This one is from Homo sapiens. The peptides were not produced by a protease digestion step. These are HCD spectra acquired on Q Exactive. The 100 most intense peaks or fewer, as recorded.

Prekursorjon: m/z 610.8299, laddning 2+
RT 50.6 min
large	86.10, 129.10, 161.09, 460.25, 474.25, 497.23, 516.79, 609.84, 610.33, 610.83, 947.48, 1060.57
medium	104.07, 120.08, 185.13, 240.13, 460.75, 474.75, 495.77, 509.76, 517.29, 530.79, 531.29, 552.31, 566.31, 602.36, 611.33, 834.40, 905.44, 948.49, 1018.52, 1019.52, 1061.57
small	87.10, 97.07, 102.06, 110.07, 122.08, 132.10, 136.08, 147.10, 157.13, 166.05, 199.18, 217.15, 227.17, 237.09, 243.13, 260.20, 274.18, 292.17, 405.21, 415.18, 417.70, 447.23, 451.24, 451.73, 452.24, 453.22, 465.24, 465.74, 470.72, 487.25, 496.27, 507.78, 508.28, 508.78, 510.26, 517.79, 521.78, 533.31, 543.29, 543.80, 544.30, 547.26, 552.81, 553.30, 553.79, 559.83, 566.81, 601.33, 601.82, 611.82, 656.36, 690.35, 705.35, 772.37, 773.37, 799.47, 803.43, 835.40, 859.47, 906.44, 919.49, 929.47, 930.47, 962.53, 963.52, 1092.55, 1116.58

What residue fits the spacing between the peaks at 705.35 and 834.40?
The spacing of 129.05 matches glutamate (E), whose residue mass is 129.04.

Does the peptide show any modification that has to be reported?
No.

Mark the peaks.
y2 at 161.09, y3 at 274.18, y9 at 963.52, y10 at 1092.55, b3 at 405.21, b4 at 533.31, b6 at 705.35, b7 at 834.40, b7^2 at 417.70, b8 at 947.48, b8^2 at 474.25, b9 at 1060.57, b9^2 at 530.79, b10^2 at 566.31, b2-H2O at 240.13, b8-H2O at 929.47, b8-NH3 at 930.47, b8-H2O^2 at 465.24, b9-H2O^2 at 521.78, a8 at 919.49, p-H2O^2 at 601.82, p^2 at 610.83, int. LA-CO at 157.13, int. LA at 185.13, int. IL-CO at 199.18, int. IL at 227.17, int. EI at 243.13, int. GDEI at 415.18, imm(L/I) at 86.10, imm(E) at 102.06, imm(F) at 120.08, imm(L/I) isotope at 87.10, b8-H2O^2 isotope at 465.74, b8^2 isotope at 474.75, b9^2 isotope at 531.29, b10^2 isotope at 566.81, p^2 isotope at 611.33, b7 isotope at 835.40, b8 isotope at 948.49, b9 isotope at 1061.57

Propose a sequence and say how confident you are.
KEFKGDEILAA (prob. 0.99)

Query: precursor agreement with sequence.
Error in ppm: +0.3 (calculated m/z 610.8297).